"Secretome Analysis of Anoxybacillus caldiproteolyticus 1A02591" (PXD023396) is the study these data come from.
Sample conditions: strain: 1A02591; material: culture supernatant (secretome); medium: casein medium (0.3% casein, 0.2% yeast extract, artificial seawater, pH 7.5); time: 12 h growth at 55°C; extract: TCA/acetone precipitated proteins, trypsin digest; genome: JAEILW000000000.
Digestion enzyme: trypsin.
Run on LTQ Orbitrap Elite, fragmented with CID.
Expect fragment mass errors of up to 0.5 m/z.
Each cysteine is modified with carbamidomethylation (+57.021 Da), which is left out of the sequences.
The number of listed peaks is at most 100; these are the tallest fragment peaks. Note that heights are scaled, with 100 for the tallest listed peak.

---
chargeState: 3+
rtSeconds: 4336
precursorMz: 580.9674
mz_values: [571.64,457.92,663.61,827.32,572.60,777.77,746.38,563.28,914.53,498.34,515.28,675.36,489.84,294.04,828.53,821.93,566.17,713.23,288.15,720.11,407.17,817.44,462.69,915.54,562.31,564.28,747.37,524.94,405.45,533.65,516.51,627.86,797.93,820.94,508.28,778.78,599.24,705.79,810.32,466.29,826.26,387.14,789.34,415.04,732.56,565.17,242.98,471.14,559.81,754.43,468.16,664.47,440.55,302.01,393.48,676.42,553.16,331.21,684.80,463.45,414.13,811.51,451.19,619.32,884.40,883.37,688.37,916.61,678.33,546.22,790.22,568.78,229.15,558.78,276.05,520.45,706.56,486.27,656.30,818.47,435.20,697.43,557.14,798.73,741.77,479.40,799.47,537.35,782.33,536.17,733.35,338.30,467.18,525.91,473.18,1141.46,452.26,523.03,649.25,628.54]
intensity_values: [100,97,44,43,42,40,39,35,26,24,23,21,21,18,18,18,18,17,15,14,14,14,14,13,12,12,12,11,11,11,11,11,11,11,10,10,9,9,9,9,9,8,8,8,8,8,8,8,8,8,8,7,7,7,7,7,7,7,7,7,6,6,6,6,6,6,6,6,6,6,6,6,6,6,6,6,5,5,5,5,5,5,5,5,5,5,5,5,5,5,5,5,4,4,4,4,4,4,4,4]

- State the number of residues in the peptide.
  17 amino acid residues.

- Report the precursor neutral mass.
  1739.880 Da, the result of (m/z minus 1.00728) times 3.

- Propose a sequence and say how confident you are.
  HVNTFGGNPAACALALK - almost certain

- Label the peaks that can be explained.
  y3 at 331.21 | b8^2 at 414.13 | b4-17 at 435.20 | y9^2 at 457.92 | b9^2 at 462.69 | b10^2 or y5-17 at 498.34 | y5 at 515.28 | b11-18^2 at 524.94 | b11^2 at 533.65 | y12^2 at 571.64 | b5 at 599.24 | b13^2 at 649.25 | b6 at 656.30 | y6 at 675.36 | y6 13C at 676.42 | b14^2 at 705.79 | b7 at 713.23 | b15-18^2 at 732.56 | y7 at 746.38 | y7 13C at 747.37 | b16^2 at 797.93 | b8-17 at 810.32 | y8 at 817.44 | y8 13C at 818.47 | b8 at 827.32 | y9 at 914.53 | y9 13C at 915.54

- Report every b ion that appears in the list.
  b5, b6, b7, b8, b9, b11, b13, b14 and b16.

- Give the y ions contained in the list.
  y3, y5, y6, y7, y8, y9 and y12.